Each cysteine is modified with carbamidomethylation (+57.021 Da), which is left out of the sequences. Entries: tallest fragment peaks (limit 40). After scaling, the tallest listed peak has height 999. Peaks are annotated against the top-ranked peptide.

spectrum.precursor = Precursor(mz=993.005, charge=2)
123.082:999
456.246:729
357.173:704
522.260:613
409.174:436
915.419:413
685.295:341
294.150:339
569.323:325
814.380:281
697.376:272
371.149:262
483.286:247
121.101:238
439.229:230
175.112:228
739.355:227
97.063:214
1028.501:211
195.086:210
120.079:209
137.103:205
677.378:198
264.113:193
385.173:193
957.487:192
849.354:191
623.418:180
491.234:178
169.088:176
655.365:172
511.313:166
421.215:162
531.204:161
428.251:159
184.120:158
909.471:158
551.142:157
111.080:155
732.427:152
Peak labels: 456.25 -> b4; 357.17 -> b3; 522.26 -> y4; 409.17 -> y3; 915.42 -> y7; 294.15 -> y2; 569.32 -> b5; 814.38 -> y6; 697.38 -> b6; 1028.50 -> y8; 428.25 -> a4
Match: IQDVLQM[Oxidation]LLTEYLDM[Oxidation]K (99%)
Modified residues: oxidation on M7 and oxidation on M15; Formula: C87H145N19O29S2; Calculated mass: 1983.9897 Da; Intensity explained: 41%; Backbone bonds with an ion: 10 of 15; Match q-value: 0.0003; Protein: Exocyst complex component 4 (EXOC4, Q96A65); Protein positions: 389-404; Species: Homo sapiens

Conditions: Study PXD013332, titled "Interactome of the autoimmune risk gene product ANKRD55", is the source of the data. Sample organism: Homo sapiens. The sample: strain: HEK293; material: cells; genotype: overexpression of FLAG-ANKRD55 isoform 001; extract: total protein extract, FLAG immunoprecipitate; method: nanoLC-MS/MS, LTQ Orbitrap XL, DDA CID. Proteolytic enzyme: trypsin. Fragmentation mode: CID.